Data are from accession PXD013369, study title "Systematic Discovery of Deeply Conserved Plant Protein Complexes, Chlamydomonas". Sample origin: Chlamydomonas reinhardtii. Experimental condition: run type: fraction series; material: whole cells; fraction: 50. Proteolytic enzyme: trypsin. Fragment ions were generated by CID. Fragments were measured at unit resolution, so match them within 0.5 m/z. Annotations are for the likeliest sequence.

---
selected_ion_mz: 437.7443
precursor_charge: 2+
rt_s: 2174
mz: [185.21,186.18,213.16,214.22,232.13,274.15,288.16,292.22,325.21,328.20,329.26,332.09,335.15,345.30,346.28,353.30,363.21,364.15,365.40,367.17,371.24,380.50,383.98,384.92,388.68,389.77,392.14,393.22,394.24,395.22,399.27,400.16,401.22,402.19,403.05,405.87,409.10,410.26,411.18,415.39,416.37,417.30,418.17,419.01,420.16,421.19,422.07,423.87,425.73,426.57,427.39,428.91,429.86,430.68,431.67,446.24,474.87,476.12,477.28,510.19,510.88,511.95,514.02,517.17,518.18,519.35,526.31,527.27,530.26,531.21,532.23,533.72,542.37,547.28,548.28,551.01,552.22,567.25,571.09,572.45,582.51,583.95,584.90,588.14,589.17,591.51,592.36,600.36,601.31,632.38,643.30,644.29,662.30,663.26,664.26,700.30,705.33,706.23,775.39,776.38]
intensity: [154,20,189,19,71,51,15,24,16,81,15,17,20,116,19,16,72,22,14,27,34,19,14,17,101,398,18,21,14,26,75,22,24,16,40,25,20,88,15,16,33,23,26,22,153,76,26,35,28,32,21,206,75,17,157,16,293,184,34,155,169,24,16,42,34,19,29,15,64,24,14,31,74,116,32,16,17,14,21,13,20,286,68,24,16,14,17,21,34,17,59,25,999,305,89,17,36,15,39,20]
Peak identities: a2 at 185.21, b2 at 213.16, y2 at 232.13, b3 at 328.20, y3 at 345.30, a4 at 371.24, y7^2 at 388.68, b4 at 399.27, b4+i at 400.16, prec-18^2 at 428.91, y4 at 476.12, y4+i at 477.28, y5 at 547.28, y5+i at 548.28, b6 at 643.30, y6 at 662.30, y6+i at 663.26, y7 at 775.39, y7+i at 776.38
Possible identities:
1. VLDAMLGR, probability 0.99
Modifications: none
Theoretical neutral mass: 873.4742 Da
Share of listed intensity explained: 44%
Backbone bonds with an ion: 6 of 7
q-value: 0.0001
Protein match: Uncharacterized protein (CHLRE_17g723250v5, A0A2K3CQG3)
Protein positions: 915-922
Protein's organism: Chlamydomonas reinhardtii
Neutral mass: 873.474 Da